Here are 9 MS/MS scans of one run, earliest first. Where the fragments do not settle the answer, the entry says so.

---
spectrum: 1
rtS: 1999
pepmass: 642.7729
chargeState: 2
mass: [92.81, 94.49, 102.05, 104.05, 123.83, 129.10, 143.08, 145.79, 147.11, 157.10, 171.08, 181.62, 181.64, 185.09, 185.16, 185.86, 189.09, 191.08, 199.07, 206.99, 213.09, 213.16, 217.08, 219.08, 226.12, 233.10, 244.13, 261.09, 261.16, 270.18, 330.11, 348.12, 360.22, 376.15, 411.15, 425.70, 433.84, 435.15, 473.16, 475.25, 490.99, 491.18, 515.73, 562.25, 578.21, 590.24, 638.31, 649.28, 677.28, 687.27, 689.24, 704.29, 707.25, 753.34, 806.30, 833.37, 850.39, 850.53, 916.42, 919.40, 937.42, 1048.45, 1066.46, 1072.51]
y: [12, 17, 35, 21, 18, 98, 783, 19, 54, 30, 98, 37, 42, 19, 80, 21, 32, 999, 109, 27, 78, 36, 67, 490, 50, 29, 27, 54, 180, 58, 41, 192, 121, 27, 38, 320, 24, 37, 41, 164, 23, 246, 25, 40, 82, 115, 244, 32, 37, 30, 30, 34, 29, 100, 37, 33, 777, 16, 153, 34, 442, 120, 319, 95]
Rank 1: SMESPDYDVNK
Confidence: secure, 99%
Alternatives: none
Precursor mass error: -2.1 ppm | Matched intensity: 73% | Backbone bonds with an ion: 9 of 10 | Order not fixed by the main ion series: S1-M2
Ions assigned:
102.05	Imm-E
104.05	Imm-M
129.10	y1-H2O
147.11	y1
157.10	int SP-CO
185.09	int SP
189.09	int ES-CO
191.08	a2
199.07	int ES-H2O
213.09	int PD
217.08	int ES
219.08	b2
233.10	int ME-CO
244.13	y2-NH3
261.09	int ME
261.16	y2
330.11	b3-H2O
348.12	b3
360.22	y3
376.15	int PDY
425.70	y7++
435.15	b4
475.25	y4
491.18	int PDYD
590.24	int PDYDV
638.31	y5
704.29	int PDYDVN
753.34	y6
833.37	y7-NH3
850.39	y7
937.42	y8
1048.45	y9-H2O
1066.46	y9

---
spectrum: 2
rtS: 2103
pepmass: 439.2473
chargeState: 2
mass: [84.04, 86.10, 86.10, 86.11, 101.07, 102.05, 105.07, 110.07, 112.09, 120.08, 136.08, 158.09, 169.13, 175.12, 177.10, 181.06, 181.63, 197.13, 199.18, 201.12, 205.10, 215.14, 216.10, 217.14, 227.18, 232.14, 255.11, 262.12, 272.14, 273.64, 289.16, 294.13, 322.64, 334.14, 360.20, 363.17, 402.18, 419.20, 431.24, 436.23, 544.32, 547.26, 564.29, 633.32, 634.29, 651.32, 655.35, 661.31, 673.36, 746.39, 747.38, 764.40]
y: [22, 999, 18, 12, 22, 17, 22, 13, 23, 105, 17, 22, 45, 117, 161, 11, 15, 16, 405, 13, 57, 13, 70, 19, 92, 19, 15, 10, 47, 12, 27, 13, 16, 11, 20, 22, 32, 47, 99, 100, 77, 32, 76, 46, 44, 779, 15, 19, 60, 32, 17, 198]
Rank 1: ILSQFNR
Confidence: secure, 98%
Alternatives: none
Precursor mass error: -1.9 ppm | Matched intensity: 80% | Backbone bonds with an ion: 6 of 6 | Order not fixed by the main ion series: none
Ions assigned:
84.04	Imm-Q-NH3
86.10	Imm-L/I
101.07	Imm-Q
112.09	Imm-R-NH3
120.08	Imm-F
158.09	y1-NH3
175.12	y1
199.18	a2
201.12	int LS
216.10	int SQ
227.18	b2
262.12	int FN
272.14	y2-NH3
289.16	y2
363.17	int SQF
419.20	y3-NH3
436.23	y3
547.26	y4-NH3
564.29	y4
633.32	y5-H2O
634.29	y5-NH3
651.32	y5
746.39	y6-H2O
747.38	y6-NH3
764.40	y6

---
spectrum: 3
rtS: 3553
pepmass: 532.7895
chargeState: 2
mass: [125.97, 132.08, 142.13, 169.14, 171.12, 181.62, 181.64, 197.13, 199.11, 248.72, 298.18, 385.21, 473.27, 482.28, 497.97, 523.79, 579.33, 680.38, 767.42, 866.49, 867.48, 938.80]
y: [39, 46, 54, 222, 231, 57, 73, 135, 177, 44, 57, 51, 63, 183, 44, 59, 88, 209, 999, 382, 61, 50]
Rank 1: TPVSTSLFGR
Confidence: secure, 99%
Alternatives: none
Precursor mass error: -1.7 ppm | Matched intensity: 86% | Backbone bonds with an ion: 5 of 9 | Order not fixed by the main ion series: S6-R10
Ions assigned:
169.14	int PV-CO
171.12	a2
197.13	int PV
199.11	b2
298.18	b3
385.21	b4
473.27	y9-H2O++
482.28	y9++
523.79	parent-H2O++
579.33	y5
680.38	y6
767.42	y7
866.49	y8

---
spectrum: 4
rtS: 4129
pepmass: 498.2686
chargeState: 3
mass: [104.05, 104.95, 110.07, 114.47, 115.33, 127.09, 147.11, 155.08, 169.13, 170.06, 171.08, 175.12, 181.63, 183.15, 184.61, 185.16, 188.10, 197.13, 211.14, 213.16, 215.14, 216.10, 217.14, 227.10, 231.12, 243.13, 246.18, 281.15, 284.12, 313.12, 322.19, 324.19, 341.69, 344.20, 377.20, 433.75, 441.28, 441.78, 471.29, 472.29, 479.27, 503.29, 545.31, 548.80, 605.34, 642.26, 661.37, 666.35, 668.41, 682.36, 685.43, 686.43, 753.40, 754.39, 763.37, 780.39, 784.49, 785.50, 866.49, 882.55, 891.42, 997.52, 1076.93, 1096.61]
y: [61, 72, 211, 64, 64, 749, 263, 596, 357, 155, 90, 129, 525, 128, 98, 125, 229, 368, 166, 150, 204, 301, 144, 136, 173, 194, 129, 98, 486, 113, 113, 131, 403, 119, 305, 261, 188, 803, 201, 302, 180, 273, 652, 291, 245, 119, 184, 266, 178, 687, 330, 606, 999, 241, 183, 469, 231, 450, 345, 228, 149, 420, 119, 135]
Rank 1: GPEIVMIAHGAIER
Confidence: secure, 99%
Alternatives: none
Precursor mass error: -1.9 ppm | Matched intensity: 47% | Backbone bonds with an ion: 10 of 13 | Order not fixed by the main ion series: G10-E13
Ions assigned:
104.05	Imm-M
110.07	Imm-H
127.09	a2
155.08	b2
175.12	y1
185.16	int IV-CO
213.16	int IV
215.14	int EI-CO
227.10	int PE
231.12	int VM
243.13	int EI
284.12	b3
341.69	y6++
344.20	int IVM
377.20	y7++
433.75	y8++
479.27	y13+++
545.31	y5
548.80	y10++
605.34	y11++
682.36	y6
753.40	y7
866.49	y8
997.52	y9
1096.61	y10

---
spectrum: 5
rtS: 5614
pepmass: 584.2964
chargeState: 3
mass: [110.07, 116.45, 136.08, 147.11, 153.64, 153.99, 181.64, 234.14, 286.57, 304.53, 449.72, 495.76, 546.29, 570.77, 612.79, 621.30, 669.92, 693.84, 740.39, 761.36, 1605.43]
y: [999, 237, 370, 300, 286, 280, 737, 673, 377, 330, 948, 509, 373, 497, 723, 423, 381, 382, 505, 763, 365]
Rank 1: DRDFLNHLETYLSK
Confidence: secure, 99%
Alternatives: none
Precursor mass error: -0.7 ppm | Matched intensity: 68% | Backbone bonds with an ion: 7 of 13 | Order not fixed by the main ion series: D1-N6, Y11-L12
Ions assigned:
110.07	Imm-H
136.08	Imm-Y
147.11	y1
234.14	y2
449.72	b7++
495.76	y8++
570.77	b9++
612.79	b10-NH3++
621.30	b10++
693.84	b11-H2O++
740.39	y6
761.36	b6

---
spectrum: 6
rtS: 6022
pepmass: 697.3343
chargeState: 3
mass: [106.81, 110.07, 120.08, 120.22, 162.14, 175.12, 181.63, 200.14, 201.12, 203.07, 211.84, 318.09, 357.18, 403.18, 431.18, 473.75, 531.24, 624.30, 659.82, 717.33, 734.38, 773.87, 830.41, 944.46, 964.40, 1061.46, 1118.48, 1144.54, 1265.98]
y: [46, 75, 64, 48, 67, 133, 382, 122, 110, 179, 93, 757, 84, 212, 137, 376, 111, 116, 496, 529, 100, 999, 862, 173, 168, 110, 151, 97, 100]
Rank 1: SDDILLDAWDFQGRPADR
Confidence: secure, 99%
Alternatives: none
Precursor mass error: -2.6 ppm | Matched intensity: 73% | Backbone bonds with an ion: 9 of 17 | Order not fixed by the main ion series: S1-D2, W9-D10, F11-D17
Ions assigned:
120.08	Imm-F
175.12	y1
203.07	b2
318.09	b3
403.18	a4
431.18	b4
473.75	y8++
624.30	y10++
659.82	y11++
717.33	y12++
773.87	y13++
830.41	y14++
944.46	y16++

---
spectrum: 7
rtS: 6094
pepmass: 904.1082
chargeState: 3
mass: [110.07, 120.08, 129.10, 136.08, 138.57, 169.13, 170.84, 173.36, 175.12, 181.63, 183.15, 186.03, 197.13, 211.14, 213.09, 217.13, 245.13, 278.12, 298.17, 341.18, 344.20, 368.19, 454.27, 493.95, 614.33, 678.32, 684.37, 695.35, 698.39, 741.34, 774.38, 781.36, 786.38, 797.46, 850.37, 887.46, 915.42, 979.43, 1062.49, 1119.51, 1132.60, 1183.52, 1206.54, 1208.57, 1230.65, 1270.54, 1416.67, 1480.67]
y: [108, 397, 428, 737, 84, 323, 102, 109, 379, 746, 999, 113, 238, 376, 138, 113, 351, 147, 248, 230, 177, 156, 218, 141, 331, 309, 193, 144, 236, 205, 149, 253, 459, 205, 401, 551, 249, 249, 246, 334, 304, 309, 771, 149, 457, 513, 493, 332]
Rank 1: VGYNPDKIPFVPISGFEGDNM(ox)IER
Confidence: probable, 90%
Alternatives: none
Precursor mass error: -3.0 ppm | Matched intensity: 60% | Backbone bonds with an ion: 8 of 23 | Order not fixed by the main ion series: V1-K7, P9-V11, P12-I13, G15-E17, G18-D19, N20-E23
Ions assigned:
120.08	Imm-F
129.10	a2
136.08	Imm-Y
175.12	y1
298.17	int PIS
341.18	int PDK
344.20	int PFV
454.27	int PDKI
614.33	y5-CH4SO
678.32	y5
698.39	int PDKIPF
774.38	b7
781.36	y14-H2O++
786.38	y7-CH4SO
850.37	y7
887.46	b8
1062.49	y9-CH4SO
1119.51	y10-CH4SO
1183.52	y10
1206.54	y11-CH4SO
1230.65	b11
1270.54	y11
1416.67	y13-CH4SO
1480.67	y13

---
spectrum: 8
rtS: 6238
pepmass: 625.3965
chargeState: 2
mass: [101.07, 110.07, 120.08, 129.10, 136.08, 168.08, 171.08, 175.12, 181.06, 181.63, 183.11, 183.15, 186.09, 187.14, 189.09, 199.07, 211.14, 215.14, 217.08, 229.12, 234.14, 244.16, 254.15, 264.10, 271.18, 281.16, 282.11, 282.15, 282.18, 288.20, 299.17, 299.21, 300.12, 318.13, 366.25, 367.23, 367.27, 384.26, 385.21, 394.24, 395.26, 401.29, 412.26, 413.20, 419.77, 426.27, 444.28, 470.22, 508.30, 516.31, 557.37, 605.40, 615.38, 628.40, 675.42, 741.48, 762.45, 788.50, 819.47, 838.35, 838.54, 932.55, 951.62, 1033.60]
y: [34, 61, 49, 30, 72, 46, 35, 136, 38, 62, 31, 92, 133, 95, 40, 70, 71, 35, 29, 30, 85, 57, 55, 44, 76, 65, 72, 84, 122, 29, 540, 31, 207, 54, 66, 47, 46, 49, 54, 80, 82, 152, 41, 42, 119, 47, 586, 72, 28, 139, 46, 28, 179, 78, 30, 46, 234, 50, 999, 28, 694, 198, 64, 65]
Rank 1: QGLIPLAIPLSK
Confidence: secure, 99%
Alternatives: none
Precursor mass error: -1.7 ppm | Matched intensity: 48% | Backbone bonds with an ion: 8 of 11 | Order not fixed by the main ion series: Q1-G2, P9-L10, S11-K12
Ions assigned:
101.07	a1
129.10	y1-H2O
168.08	b2-H2O
183.15	int IP-CO
186.09	b2
211.14	int IP
234.14	y2
271.18	a3
281.16	b3-H2O
282.15	b3-NH3
282.18	int PLA
299.17	b3
384.26	a4
394.24	b4-H2O
395.26	int IPLA
412.26	b4
419.77	y8++
426.27	y4-H2O
444.28	y4
557.37	y5
605.40	int PLAIPL
628.40	y6
675.42	b7-H2O
741.48	y7
788.50	b8-H2O
838.54	y8
951.62	y9
Another precursor seems to contribute: ESTLGFVDLLR/2 at m/z 625.34, with y1 175.12, b2 217.08, y2 288.20, b3 318.13, y3 401.29, y4 516.31, y5 615.38, y6 762.45, y7 819.47, y8 932.55, y9 1033.60

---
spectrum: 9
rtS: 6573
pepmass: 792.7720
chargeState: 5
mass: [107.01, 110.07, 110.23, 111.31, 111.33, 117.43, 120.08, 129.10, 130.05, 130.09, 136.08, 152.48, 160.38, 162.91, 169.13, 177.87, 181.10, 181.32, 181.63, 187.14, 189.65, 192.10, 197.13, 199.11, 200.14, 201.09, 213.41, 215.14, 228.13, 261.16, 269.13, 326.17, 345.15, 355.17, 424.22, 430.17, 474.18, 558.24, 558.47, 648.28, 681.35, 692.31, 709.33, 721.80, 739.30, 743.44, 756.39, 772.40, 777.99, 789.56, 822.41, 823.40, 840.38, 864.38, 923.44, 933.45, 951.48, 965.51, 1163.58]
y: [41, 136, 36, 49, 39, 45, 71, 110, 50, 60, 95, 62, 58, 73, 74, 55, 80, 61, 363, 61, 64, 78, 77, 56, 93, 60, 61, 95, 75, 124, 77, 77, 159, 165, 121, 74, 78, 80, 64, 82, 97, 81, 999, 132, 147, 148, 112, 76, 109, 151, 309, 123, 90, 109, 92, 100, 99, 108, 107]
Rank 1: MGGTTQYTVNNQM(ox)VNATLMNIADNPTNVQLPGMYNK
Confidence: uncertain, 55%
Alternatives: MGGTTQYTVNNQMVNATLM(ox)NIADNPTNVQLPGMYNK (outside chance, 5%); none of these (uncertain, 40%)
Positional isomers that this scan does not fully resolve.
Ions assigned, assuming the first:
129.10	y1-H2O
130.09	y1-NH3
136.08	Imm-Y
261.16	y2
355.17	y6++
424.22	y3
430.17	b5-H2O
558.24	b6-H2O
681.35	y12++
692.31	y6-NH3
709.33	y6
739.30	b7
822.41	y7
933.45	y8-NH3
1163.58	y10

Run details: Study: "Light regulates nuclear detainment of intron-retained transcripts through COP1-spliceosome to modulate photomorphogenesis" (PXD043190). The analysed material came from Arabidopsis thaliana. Sample details: genotype: DCS3 overexpression (HA tag); treatment: immunoprecipitation bait DCS3 (HA tag). Digestion protease: trypsin. Note that the data were acquired on Orbitrap Fusion with HCD fragmentation.